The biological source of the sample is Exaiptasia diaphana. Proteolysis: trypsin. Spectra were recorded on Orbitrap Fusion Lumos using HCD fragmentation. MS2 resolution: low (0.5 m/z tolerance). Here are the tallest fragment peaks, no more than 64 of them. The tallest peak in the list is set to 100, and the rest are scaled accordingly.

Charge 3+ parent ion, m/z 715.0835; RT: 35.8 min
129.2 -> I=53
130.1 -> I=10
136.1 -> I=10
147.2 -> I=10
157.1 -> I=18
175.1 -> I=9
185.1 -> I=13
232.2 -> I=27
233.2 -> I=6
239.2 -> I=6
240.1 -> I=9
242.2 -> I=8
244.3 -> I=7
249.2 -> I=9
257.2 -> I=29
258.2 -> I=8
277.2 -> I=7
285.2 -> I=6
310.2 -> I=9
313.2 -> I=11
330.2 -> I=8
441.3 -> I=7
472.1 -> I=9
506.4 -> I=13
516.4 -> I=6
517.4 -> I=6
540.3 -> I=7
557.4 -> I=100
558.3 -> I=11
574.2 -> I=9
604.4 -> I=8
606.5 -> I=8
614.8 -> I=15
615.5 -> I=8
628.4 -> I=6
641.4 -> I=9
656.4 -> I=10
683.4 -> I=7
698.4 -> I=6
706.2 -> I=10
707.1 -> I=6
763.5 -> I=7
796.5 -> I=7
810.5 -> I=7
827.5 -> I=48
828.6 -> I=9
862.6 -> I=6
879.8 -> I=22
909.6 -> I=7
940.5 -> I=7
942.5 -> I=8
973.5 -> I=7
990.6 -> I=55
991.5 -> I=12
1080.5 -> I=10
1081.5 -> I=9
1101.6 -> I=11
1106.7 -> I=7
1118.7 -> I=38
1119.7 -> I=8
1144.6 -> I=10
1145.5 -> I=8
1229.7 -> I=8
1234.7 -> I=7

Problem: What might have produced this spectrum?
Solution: {"SGIKPVTLIKEDVKEPVYK": "high, 98%"}

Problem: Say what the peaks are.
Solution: 129.2 y1-18 | 136.1 imm(Y) | 147.2 y1 | 240.1 b3-18 | 242.2 b5^2 | 310.2 y2 | 506.4 y4 | 641.4 b12^2 | 683.4 b7 | 763.5 y6 | 796.5 b8 | 810.5 b15-18^2 | 862.6 y7 | 879.8 y15^2 | 909.6 b9 | 990.6 b18-18^2 or b18-17^2 | 1106.7 y9 | 1234.7 y10